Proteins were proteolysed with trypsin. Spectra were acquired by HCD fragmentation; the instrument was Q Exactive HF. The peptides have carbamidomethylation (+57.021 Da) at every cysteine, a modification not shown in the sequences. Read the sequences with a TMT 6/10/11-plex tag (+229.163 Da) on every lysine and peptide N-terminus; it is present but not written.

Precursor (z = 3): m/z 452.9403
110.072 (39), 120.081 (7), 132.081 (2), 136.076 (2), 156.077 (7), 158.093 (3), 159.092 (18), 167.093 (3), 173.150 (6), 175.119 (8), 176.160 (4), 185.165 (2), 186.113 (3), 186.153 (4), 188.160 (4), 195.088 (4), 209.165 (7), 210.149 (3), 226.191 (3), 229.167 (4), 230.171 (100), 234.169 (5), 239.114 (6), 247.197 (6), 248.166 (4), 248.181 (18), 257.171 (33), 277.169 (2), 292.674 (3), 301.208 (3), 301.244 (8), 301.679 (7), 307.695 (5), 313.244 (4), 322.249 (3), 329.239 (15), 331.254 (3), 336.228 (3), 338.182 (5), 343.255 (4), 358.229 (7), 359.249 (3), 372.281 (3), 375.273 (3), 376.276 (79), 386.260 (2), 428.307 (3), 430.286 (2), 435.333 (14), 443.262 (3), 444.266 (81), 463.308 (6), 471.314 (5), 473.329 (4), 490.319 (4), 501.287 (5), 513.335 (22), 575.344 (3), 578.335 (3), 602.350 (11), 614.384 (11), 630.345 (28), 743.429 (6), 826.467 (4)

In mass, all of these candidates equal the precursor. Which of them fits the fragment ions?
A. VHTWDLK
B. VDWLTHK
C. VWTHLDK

The answer is B.

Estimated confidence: confident
Fragment annotation:
imm(H) 110.072
imm(W) 159.092
cleaved tag 230.171
TH internal 239.114
y2(2+) 257.171
a1 301.244
y3(2+) 307.695
b1 329.239
y1-NH3 359.249
y1 376.276
b2 444.266
y2 513.335
a3 602.350
y3 614.384
b3 630.345
b4 743.429
b5-H2O 826.467